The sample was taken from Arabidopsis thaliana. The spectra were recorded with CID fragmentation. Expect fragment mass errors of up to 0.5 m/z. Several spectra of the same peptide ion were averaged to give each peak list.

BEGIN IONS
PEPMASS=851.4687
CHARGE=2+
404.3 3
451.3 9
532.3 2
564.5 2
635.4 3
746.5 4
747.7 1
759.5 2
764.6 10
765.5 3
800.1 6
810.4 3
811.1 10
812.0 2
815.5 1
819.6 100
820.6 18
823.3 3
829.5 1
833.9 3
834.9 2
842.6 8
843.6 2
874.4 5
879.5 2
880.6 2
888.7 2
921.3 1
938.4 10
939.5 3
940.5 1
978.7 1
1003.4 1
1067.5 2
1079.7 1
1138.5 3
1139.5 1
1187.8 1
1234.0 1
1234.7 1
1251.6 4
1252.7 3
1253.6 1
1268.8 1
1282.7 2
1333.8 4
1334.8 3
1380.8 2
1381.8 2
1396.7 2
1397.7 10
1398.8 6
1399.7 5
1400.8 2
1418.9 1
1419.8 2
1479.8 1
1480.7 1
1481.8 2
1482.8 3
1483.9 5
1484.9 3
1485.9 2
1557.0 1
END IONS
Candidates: {"(itraq8)-GNM(ox)TVDEALK(itraq8)": "99%"}
Calculated monoisotopic mass: 1700.9228 Da
Explained intensity: 22%
Bond coverage: 5 of 9
Interpreted peaks:
451.3	y1
635.4	y3
746.5	y4-H2O
747.7	y4-H2O iso1
764.6	y4
765.5	y4 iso1
823.3	b5
842.6	precursor-H2O^2
879.5	y5
938.4	b6
939.5	b6 iso1
1138.5	b8
1139.5	b8 iso1
1251.6	b9
1252.7	b9 iso1